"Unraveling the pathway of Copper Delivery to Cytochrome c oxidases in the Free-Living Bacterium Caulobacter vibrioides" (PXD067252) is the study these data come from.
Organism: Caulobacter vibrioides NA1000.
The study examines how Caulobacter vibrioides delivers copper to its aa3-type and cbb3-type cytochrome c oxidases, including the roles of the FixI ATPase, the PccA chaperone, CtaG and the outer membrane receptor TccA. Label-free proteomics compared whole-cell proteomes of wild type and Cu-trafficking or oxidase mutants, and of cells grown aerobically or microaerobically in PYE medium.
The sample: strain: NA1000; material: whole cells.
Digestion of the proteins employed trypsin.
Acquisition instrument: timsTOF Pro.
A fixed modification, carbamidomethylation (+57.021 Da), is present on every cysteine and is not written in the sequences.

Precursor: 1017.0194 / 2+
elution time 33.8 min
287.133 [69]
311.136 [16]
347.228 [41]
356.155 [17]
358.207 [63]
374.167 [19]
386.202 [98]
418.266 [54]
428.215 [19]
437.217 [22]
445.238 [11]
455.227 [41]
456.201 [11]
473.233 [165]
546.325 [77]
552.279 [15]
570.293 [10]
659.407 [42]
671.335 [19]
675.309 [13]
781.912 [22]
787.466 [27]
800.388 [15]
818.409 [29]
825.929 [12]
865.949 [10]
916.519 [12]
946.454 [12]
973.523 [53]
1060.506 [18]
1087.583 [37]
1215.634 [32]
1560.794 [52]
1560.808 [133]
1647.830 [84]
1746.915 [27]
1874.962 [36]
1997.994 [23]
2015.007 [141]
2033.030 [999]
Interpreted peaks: y3 (347.228), y4 (418.266), y5 (546.325), y6 (659.407), y7 (787.466), y8 (916.519), y9 (973.523), y10 (1087.583), y11 (1215.634), y14 (1560.808), y15 (1647.830), y16 (1746.915), y17 (1874.962), b3 (287.133), b4 (386.202), b5 (473.233), b6 (570.293), b7 (671.335), b8 (818.409), b9 (946.454), b10 (1060.506), b5-18 (455.227), b5-17 (456.201), b6-18 (552.279), b8-18 (800.388), a4 (358.207), a5 (445.238), precursor (2033.030), GEQI internal (428.215)
Peptide: ASQVSPTFQNGEQIQASLK (99%)
Modifications: none
Chemical formula: C87H141N25O31
Theoretical neutral mass: 2032.0225 Da
Error: +0.8 ppm
Explained intensity: 87%
Bond coverage: 15 of 18
Protein: Uncharacterized protein (CCNA_00519, A0A0H3C615)
Observed mass: 2032.024 Da
Stretches of unproven order: A1-S2, S17-K19